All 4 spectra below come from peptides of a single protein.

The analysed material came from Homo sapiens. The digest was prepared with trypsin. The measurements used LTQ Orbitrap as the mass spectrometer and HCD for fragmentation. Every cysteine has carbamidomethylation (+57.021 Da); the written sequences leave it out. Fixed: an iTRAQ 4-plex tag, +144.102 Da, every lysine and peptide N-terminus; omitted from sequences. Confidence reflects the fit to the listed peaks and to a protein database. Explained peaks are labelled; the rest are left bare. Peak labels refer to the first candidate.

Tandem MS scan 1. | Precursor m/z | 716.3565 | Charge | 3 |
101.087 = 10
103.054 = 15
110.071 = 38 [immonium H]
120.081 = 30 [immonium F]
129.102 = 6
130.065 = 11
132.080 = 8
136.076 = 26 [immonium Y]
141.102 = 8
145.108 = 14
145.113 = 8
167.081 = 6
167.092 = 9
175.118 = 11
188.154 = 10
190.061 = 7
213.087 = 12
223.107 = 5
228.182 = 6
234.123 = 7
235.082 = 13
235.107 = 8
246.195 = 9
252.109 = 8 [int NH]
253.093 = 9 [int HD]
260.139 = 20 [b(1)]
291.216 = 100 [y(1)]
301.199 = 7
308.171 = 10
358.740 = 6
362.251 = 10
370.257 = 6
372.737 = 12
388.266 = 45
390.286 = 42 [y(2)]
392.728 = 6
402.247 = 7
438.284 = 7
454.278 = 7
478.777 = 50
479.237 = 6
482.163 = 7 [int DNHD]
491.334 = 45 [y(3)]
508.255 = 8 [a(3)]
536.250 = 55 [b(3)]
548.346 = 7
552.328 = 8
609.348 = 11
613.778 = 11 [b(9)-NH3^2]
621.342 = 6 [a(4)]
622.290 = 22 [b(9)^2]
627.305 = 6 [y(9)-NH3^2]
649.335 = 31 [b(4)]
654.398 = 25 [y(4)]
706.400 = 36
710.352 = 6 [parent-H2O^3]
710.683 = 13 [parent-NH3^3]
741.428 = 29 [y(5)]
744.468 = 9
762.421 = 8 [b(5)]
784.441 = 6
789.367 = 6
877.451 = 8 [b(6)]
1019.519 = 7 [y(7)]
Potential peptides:
#1 DFEIIDNHDYSYTVK: confident, 99%

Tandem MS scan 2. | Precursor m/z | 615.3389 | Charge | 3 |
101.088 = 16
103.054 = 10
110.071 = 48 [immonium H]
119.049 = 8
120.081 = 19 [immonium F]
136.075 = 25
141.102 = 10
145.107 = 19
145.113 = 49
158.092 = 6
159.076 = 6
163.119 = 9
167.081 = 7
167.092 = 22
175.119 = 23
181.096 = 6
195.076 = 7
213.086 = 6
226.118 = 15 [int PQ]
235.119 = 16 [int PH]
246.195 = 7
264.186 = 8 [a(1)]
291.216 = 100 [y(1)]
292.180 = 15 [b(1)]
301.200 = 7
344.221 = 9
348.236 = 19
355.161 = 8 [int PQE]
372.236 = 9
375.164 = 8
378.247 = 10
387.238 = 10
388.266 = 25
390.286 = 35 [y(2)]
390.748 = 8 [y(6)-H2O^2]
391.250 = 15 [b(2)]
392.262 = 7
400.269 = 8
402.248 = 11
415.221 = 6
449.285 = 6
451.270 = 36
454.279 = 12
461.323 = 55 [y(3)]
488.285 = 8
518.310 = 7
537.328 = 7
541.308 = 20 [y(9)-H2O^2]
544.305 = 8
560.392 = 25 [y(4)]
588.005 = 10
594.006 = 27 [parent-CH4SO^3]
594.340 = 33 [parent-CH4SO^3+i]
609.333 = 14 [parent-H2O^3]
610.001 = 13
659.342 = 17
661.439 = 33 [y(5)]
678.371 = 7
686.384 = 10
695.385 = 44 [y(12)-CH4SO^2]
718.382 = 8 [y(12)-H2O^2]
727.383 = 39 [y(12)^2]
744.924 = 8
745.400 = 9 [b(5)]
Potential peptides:
#1 FVPQEM(ox)GPHTVAVK: confident, 99%

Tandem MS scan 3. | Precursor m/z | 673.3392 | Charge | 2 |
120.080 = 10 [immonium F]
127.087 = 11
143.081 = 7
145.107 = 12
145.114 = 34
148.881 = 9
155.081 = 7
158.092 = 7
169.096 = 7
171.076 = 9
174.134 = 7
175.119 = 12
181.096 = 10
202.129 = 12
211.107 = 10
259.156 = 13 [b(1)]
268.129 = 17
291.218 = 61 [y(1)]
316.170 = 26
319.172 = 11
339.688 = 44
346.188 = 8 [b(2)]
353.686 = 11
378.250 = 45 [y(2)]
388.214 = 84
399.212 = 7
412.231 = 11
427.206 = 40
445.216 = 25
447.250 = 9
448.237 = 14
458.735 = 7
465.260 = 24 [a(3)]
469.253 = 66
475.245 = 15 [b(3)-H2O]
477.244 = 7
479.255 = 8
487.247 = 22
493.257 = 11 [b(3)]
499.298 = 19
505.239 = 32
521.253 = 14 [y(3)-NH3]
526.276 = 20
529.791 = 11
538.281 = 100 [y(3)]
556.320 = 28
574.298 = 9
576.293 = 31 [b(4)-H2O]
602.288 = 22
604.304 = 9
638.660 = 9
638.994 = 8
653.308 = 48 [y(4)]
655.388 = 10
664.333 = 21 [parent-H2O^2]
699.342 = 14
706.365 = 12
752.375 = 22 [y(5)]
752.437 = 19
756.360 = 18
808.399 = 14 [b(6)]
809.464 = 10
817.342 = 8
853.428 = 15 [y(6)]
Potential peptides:
#1 NSFTVDCSK: confident, 99%

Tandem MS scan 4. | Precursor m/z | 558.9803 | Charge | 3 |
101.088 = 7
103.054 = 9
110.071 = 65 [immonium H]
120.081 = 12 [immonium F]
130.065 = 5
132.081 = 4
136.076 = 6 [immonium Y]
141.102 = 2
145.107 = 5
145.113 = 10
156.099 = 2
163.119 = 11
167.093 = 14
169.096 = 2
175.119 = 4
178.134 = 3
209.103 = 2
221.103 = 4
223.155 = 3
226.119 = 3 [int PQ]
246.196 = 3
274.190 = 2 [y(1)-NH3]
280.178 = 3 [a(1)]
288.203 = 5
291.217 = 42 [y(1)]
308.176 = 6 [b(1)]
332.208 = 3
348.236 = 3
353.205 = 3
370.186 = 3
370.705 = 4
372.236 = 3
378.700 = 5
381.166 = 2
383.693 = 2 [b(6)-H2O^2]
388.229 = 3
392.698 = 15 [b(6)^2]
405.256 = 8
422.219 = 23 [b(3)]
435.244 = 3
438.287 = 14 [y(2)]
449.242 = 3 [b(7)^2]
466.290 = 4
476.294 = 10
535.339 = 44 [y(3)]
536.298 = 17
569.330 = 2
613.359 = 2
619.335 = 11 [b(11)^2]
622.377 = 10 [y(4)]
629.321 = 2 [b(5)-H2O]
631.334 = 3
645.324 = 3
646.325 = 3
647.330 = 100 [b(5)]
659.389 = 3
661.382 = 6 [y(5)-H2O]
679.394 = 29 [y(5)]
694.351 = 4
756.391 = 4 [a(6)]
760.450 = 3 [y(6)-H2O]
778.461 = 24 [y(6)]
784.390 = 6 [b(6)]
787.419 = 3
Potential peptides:
#1 YGGPQHIVGSPFK: confident, 99%

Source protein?
Filamin-C (FLNC, Q14315).